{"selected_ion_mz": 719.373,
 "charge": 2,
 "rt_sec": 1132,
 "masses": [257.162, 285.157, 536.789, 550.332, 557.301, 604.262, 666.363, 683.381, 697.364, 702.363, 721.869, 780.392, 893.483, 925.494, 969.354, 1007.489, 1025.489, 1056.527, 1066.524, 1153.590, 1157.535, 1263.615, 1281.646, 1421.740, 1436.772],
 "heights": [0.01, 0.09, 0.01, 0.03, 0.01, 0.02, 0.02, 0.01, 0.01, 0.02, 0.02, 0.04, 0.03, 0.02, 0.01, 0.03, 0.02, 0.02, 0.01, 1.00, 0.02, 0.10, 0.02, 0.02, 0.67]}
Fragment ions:
mz,ion
257.162,a2
285.157,b2
550.332,y4
604.262,internal PYLDD
780.392,y6
893.483,y7
1056.527,y8
1153.590,y9
1263.615,y10-H2O
1281.646,y10
Interpretation: [Carbamidomethyl]-VQPYLDDFQKK (prob. 85%)
Explained intensity: 60%
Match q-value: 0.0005
Precursor neutral mass: 1436.731 Da

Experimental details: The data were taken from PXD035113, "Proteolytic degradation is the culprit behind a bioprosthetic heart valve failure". Organism: Homo sapiens. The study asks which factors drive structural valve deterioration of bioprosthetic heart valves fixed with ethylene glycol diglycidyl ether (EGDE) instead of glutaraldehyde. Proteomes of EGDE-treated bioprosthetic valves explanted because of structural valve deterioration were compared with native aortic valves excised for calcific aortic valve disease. Proteins were subjected to digestion with trypsin. Acquisition instrument: maXis.